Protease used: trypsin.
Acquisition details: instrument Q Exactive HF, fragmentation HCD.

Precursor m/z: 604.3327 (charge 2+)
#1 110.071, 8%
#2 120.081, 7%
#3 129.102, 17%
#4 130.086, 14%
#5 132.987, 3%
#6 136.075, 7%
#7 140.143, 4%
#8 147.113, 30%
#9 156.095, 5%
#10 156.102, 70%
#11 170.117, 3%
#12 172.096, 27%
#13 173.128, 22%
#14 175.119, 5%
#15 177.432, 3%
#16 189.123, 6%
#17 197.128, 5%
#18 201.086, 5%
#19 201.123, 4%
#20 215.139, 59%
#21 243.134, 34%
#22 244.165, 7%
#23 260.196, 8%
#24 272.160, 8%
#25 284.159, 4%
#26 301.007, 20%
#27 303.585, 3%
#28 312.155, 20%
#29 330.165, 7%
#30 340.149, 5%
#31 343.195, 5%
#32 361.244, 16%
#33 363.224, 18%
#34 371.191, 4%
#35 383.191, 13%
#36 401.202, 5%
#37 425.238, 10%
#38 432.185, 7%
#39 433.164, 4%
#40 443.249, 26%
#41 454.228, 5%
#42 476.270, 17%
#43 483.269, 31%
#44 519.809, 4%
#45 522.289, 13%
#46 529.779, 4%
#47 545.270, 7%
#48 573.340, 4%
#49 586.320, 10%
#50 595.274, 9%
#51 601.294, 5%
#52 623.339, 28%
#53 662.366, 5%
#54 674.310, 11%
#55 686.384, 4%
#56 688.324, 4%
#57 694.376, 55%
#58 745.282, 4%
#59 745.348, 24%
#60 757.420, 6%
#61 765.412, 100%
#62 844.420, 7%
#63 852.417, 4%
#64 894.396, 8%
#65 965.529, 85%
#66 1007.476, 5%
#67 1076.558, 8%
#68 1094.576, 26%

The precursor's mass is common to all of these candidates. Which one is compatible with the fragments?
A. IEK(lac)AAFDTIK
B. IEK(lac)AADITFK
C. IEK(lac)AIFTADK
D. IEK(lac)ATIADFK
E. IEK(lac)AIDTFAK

It is A, IEK(lac)AAFDTIK.

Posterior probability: 90%
Marked peaks:
* 765.41 = y7
* 965.53 = y8
* 215.14 = a2
* 694.38 = y6
* 243.13 = b2
* 483.27 = y8++
* 147.11 = y1
* 623.34 = y5
* 443.25 = b3
* 1094.58 = y9
* 312.16 = internal-EK(lac)-H2O
* 129.10 = y1-H2O
* 476.27 = y4
* 361.24 = y3
* 130.09 = y1-NH3
* 383.19 = internal-EK(lac)A-H2O
* 425.24 = b3-H2O
* 272.16 = internal-K(lac)A
* 260.20 = y2
* 1076.56 = y9-H2O
* 330.17 = internal-EK(lac)
* 244.17 = internal-K(lac)A-CO
* 120.08 = F immonium
* 343.20 = internal-K(lac)AA
* 401.20 = internal-EK(lac)A
* 284.16 = b5-H2O++